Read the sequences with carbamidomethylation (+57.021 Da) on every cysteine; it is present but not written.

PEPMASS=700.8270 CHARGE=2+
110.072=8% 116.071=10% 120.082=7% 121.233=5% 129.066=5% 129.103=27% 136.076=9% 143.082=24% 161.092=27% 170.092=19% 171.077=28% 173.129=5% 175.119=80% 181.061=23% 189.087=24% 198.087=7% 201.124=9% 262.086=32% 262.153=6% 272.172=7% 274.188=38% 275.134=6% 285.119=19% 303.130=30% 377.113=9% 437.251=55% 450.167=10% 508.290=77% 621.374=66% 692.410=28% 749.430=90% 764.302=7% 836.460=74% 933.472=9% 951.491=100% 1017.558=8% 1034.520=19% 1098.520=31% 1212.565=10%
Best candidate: STNM(ox)DSGAIAYVR
Conf.: 99%
Alternative assignments: none found
Modifications: oxidation on M4
Theoretical neutral mass: 1399.6402 Da
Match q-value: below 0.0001
Precursor neutral mass: 1399.639 Da
What each peak is: internal GA at 129.066 | imm. Y at 136.076 | a2 at 161.092 | b2-H2O at 171.077 | y1 at 175.119 | b2 at 189.087 | internal NM(ox) at 262.086 | y2 at 274.188 | a3 at 275.134 | b3-H2O at 285.119 | b3 at 303.130 | internal NM(ox)D at 377.113 | y3 at 437.251 | b4 at 450.167 | y4 at 508.290 | y5 at 621.374 | y6 at 692.410 | y7 at 749.430 | y8 at 836.460 | y9-H2O at 933.472 | y9 at 951.491 | y10 at 1098.520 | y11 at 1212.565

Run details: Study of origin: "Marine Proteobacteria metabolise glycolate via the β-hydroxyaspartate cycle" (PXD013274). Sample from Paracoccus denitrificans PD1222. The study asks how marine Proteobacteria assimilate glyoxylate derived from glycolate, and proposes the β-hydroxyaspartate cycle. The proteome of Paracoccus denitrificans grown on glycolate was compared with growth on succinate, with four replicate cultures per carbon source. Recorded for this sample: strain: PD1222; material: cells; time: mid-exponential phase; extract: SDS lysate, tryptic peptides (SP3). Protease used: trypsin. For these measurements the instrument was Q Exactive.